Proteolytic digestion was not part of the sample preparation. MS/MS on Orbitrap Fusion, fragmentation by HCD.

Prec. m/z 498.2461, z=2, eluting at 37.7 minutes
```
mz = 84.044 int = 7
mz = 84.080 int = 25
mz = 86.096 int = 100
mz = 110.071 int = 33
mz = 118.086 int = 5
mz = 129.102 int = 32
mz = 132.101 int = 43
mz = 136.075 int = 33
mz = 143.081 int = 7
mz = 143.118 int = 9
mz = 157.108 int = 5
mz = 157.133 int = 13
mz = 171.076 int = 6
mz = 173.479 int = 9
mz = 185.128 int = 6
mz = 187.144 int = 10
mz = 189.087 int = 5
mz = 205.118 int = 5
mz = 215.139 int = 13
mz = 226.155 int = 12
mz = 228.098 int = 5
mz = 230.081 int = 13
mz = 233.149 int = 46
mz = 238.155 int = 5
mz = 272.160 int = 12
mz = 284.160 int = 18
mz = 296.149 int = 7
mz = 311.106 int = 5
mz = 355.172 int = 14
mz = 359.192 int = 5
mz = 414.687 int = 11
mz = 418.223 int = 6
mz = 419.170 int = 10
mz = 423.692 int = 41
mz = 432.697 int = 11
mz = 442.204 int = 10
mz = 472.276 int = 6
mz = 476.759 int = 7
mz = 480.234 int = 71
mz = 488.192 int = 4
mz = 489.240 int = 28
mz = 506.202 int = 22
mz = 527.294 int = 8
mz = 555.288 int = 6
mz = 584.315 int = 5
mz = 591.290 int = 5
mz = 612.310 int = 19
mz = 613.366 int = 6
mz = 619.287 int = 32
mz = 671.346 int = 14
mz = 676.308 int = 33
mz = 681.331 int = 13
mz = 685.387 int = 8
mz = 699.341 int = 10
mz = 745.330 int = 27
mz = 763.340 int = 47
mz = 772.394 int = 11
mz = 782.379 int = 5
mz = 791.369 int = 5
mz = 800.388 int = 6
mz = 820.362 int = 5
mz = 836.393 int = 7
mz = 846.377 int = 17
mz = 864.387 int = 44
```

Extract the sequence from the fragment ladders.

Converting the precursor at m/z 498.2461 (2+) to neutral mass gives 994.478 Da.

Series: b; read from: N-terminus; start: a proton (1.007):
b? 419.170: +418.163 = residues left unassigned
b? 506.202: +87.032 = S
b? 619.287: +113.085 = L/I
b? 676.308: +57.021 = G
b? 763.340: +87.032 = S
b? 864.387: +101.047 = T
Interval from the last b ion to the full peptide (MH+ less H2O): 113.09 = L/I

Reading, N- to C-terminus: (418.163 Da)SLGSTL (unresolved stretches are given as masses). Mass does not tell L from I, so L stands for either.

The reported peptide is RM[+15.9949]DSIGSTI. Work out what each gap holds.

- RM[+15.9949]D: calculated 418.163, observed 418.163
The whole peptide comes to 994.475 Da, against 994.478 measured.

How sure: 99%
Peak assignments: y_1 at 132.101; y_2 at 233.149; b_3 at 419.170; b_4 at 506.202; b_5 at 619.287; b_6 at 676.308; b_7 at 763.340; b_8 at 864.387; b_8++ at 432.697; y_2-H2O at 215.139; y_4-H2O at 359.192; y_5-H2O at 472.276; b_3-CH4SO at 355.172; b_4-CH4SO at 442.204; b_4-H2O at 488.192; b_5-CH4SO at 555.288; b_6-CH4SO at 612.310; b_7-CH4SO at 699.341; b_7-H2O at 745.330; b_8-CH4SO at 800.388; b_8-H2O at 846.377; b_8-H2O++ at 423.692; a_5 at 591.290; a_8 at 836.393; precursor-H2O++ at 489.240; int ST-H2O at 171.076; int ST at 189.087; imm. L/I at 86.096